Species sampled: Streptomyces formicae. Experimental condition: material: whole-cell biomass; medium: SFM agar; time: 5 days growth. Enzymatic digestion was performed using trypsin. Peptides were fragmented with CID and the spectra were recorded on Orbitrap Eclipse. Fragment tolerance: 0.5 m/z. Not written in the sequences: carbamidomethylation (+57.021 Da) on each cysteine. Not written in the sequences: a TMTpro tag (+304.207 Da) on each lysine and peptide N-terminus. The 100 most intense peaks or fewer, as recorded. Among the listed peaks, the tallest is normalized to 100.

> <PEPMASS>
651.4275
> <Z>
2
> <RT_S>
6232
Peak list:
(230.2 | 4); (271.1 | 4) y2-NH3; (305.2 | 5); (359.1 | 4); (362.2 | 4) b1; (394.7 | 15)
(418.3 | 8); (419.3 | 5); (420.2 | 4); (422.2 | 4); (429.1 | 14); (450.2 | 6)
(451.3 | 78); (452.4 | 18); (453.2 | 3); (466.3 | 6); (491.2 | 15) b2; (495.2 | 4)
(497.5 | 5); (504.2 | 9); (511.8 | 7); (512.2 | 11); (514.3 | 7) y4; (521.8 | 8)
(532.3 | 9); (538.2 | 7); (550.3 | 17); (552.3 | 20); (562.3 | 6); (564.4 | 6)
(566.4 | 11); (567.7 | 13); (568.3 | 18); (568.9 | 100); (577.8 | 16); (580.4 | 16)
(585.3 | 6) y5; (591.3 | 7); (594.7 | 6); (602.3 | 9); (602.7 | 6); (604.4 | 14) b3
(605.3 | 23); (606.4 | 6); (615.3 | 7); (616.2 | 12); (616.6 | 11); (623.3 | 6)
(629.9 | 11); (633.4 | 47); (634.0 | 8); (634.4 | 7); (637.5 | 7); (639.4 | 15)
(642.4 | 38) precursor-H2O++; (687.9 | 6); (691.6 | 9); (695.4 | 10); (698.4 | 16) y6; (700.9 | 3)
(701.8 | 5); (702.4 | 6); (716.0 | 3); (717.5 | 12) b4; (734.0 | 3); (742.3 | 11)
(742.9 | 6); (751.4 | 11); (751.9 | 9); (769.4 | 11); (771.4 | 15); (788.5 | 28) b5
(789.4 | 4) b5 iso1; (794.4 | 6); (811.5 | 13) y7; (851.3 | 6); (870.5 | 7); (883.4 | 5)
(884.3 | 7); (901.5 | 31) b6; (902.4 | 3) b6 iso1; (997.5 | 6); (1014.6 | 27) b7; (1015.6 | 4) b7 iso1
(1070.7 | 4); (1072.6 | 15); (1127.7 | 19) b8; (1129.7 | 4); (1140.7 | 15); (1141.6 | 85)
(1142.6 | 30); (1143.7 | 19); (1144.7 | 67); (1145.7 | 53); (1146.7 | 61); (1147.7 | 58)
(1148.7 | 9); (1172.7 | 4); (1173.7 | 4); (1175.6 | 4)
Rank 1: GEILALLLR
Chance of being right: 0.90
PTMs: only the fixed ones; Matched intensity: 17%; Bonds covered: 8 of 8; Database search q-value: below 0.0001; Stretches of unproven order: none